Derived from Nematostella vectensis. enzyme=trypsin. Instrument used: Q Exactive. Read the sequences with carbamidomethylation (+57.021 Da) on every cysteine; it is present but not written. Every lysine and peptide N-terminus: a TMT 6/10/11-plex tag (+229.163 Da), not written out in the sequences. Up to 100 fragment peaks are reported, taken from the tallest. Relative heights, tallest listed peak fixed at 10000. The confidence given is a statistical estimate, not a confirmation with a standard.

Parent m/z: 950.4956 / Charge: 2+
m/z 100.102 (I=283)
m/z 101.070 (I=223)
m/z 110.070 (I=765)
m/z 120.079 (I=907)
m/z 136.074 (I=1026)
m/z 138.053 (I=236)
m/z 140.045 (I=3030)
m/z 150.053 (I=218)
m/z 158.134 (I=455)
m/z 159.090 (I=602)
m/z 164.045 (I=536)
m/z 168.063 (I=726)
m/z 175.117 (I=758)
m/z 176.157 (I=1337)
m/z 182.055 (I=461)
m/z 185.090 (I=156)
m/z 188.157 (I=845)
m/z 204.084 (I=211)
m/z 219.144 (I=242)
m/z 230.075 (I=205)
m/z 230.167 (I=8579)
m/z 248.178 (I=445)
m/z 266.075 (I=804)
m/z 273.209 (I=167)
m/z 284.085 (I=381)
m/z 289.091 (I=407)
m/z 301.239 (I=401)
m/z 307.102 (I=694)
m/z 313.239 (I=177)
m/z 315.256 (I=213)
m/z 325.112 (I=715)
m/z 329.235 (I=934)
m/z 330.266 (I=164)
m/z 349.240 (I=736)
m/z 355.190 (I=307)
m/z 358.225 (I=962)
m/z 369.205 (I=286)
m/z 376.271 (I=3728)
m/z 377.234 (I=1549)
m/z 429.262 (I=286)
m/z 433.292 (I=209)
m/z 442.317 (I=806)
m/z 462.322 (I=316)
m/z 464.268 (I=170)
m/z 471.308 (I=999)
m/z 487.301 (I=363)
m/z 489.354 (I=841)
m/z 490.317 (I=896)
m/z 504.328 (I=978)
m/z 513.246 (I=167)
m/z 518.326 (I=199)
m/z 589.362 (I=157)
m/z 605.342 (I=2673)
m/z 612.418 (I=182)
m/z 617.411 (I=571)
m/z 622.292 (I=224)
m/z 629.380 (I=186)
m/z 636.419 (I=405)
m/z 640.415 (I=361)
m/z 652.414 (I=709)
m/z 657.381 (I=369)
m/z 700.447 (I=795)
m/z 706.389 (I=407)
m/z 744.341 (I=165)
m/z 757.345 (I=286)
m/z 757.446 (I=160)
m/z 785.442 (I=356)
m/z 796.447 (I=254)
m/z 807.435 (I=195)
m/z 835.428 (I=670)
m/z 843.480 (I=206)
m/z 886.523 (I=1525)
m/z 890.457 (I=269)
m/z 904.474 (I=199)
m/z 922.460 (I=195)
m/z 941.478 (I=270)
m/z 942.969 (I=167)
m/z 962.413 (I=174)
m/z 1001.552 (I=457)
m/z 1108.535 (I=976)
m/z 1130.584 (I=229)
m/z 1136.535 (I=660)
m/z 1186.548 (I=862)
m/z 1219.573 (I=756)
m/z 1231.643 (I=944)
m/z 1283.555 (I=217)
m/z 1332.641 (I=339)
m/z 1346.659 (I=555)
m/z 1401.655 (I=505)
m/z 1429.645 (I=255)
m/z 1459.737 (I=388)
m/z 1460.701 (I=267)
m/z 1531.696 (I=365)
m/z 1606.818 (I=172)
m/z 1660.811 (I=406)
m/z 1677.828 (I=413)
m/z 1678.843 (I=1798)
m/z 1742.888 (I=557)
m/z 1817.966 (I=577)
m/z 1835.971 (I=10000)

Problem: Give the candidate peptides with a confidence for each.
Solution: {"FLDTEDWM[Oxidation]IQK": "99%"}

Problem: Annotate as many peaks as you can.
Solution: 101.070 [imm. Q], 120.079 [imm. F], 159.090 [imm. W], 230.167 [tag ion], 349.240 [a(1)], 376.271 [y(1)], 377.234 [b(1)], 462.322 [a(2)], 487.301 [y(2)-NH3], 490.317 [b(2)], 504.328 [y(2)], 605.342 [b(3)], 617.411 [y(3)], 700.447 [y(4)-CH4SO], 706.389 [b(4)], 807.435 [a(5)], 835.428 [b(5)], 886.523 [y(5)-CH4SO], 941.478 [precursor-H2O^2+], 1001.552 [y(6)-CH4SO], 1108.535 [a(7)], 1130.584 [y(7)-CH4SO], 1136.535 [b(7)], 1219.573 [b(8)-CH4SO], 1231.643 [y(8)-CH4SO], 1283.555 [b(8)], 1346.659 [y(9)-CH4SO], 1459.737 [y(10)-CH4SO], 1460.701 [b(10)-CH4SO]